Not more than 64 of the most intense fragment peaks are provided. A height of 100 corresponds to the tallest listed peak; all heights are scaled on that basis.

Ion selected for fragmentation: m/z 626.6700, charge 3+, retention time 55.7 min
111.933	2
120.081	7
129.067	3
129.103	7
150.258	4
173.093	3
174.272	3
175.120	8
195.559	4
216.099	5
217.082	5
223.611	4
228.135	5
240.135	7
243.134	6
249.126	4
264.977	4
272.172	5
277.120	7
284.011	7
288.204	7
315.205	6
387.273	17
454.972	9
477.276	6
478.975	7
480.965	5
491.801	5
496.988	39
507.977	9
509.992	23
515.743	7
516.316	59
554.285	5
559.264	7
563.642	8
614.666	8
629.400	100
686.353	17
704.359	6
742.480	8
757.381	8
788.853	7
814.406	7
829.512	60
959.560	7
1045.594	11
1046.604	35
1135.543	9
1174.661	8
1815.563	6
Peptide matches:
- EKEAFVQSESIIEVLR as its M+1 isotope - 85%
- EKEAFVQ(+0.98)SESIIEVLR - 5%
Either deamidation, or the instrument picked a heavier isotope.
PTMs: none
Chemical formula: C83H137N21O28
Monoisotopic mass: 1875.9942 Da
Matched intensity: 65%
Bond coverage: 9 of 15
Protein match: Transmembrane protein 131 (TMEM131, Q92545)
Location: 60-75
Organism: Homo sapiens
Order taken from the database: E1-V6, S8-E9
Matched peaks (first sequence):
ion	m/z
y5	629.400
y7	829.512
y4	516.316
y9 isotope	1046.604
b6-H2O	686.353
y3	387.273
y9	1045.594
b10	1135.543
y1	175.120
y6	742.480
b2-H2O	240.135
b10-H2O^2+	559.264
b7-H2O	814.406
immonium F	120.081
b9-H2O^2+	515.743
y2	288.204
y5^2+	315.205
b6	704.359
int(IE)	243.134
int(QS)	216.099
int(VQ)	228.135
int(SE)	217.082

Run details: The sample comes from Homo sapiens. Tandem mass spectra were obtained by HCD.